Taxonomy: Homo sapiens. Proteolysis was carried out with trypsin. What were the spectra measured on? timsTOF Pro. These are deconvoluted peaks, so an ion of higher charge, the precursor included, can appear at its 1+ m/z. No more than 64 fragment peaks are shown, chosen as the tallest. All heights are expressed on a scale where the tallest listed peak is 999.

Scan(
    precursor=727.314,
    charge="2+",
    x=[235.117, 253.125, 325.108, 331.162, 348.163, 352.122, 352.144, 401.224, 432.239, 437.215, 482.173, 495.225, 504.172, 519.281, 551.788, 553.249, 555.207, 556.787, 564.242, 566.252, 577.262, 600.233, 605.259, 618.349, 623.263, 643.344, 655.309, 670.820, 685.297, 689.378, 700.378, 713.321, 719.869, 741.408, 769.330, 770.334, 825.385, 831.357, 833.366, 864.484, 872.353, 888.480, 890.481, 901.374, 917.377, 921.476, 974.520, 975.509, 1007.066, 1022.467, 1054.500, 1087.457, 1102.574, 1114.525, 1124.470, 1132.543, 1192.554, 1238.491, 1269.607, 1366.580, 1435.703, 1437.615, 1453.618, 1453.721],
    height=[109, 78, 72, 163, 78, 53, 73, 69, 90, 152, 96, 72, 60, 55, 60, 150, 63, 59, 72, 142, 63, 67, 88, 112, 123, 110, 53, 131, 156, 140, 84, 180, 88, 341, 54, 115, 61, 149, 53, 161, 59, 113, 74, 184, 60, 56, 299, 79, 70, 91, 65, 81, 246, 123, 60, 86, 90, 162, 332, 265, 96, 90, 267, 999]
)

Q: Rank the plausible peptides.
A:
1. SKDYEFMWNPH (99%)

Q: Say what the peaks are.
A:
y2-H2O 235.117
y2 253.125
b3 331.162
y4 553.249
b5-H2O 605.259
b5 623.263
b6 770.334
y6 831.357
b7 901.374
b8 1087.457
y9 1238.491
y10 1366.580
prec 1453.618

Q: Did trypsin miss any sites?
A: Yes, 1; the enzyme did not cut after K2.

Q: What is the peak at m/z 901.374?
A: The ion at m/z 901.374 is b7, corresponding to the first 7 residues (SKDYEFM), charge 1+.